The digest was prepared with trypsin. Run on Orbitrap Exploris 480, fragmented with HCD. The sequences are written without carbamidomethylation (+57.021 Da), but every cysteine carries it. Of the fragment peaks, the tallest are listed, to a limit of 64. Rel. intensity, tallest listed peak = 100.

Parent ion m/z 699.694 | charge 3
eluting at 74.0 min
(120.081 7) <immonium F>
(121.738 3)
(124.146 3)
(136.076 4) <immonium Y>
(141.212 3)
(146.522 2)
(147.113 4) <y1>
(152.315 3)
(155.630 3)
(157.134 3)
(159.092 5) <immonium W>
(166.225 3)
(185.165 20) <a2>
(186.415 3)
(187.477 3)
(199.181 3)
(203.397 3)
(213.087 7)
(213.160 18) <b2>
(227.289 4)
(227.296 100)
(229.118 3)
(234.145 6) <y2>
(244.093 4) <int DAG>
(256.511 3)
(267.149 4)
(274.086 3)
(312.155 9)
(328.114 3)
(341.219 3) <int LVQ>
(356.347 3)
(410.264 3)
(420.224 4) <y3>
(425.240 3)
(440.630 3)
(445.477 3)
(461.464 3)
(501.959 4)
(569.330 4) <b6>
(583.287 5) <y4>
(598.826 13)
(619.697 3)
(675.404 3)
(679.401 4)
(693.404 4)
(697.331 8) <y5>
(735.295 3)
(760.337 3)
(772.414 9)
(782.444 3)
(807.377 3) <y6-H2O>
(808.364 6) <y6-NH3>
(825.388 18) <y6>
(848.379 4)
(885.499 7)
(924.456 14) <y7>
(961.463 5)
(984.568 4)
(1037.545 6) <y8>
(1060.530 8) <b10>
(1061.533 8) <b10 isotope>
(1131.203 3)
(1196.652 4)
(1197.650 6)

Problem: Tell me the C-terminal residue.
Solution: K, lysine.

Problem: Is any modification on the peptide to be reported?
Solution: Modifications to report: none.

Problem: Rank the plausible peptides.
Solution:
* VLLDAGFTNELVQNYWSK	0.99

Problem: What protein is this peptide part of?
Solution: Voltage-dependent calcium channel subunit alpha-2/delta-1 (CACNA2D1, P54289), residues 705 to 722.

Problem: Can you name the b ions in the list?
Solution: b2, b6 and b10.

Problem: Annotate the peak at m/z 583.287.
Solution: The peak at m/z 583.287 is assigned to y4, which represents the last 4 residues (YWSK), charge 1+.